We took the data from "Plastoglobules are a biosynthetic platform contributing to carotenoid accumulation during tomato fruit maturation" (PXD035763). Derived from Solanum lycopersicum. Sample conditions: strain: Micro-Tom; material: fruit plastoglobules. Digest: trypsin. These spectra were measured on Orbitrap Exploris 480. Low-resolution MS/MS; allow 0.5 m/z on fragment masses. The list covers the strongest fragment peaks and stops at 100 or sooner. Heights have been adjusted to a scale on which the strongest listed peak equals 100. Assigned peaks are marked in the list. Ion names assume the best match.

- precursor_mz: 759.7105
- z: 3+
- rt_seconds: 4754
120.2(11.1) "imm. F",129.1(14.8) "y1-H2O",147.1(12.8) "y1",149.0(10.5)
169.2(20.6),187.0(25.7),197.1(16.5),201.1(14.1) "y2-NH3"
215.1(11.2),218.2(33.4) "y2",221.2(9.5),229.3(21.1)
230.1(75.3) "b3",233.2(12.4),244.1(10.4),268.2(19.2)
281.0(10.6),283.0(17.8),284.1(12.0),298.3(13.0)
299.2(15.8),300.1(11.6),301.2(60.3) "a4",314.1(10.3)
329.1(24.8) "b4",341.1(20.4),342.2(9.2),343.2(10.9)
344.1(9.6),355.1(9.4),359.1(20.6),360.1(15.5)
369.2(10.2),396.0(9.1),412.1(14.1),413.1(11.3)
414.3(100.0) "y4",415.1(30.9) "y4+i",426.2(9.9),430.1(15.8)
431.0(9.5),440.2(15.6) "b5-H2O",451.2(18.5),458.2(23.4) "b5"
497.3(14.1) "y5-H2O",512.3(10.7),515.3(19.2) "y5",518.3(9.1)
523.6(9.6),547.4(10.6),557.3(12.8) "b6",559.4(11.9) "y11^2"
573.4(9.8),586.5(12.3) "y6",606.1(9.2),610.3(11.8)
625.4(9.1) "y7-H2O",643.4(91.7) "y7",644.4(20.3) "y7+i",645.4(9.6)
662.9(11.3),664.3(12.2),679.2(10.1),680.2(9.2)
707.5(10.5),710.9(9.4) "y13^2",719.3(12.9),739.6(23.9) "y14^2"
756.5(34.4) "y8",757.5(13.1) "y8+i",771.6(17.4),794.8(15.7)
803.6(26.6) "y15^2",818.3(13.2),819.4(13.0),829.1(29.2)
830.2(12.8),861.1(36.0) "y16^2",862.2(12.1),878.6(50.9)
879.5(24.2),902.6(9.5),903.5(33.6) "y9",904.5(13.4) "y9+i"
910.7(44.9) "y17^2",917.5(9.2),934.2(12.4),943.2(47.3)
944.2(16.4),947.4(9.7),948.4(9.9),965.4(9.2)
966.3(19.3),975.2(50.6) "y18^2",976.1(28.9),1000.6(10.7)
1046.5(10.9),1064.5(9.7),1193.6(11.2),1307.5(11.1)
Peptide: GGDVEVDQGM(ox)RDVFIGATPVAK (0.99)
Modified residues: oxidation on M10
Theoretical neutral mass: 2276.1107 Da
Precursor error: -0.5 ppm
Explained intensity: 47%
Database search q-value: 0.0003
From protein: Uncharacterized protein (LOC101264635, A0A3Q7GZI0)
Protein's organism: Solanum lycopersicum
Neutral mass: 2276.110 Da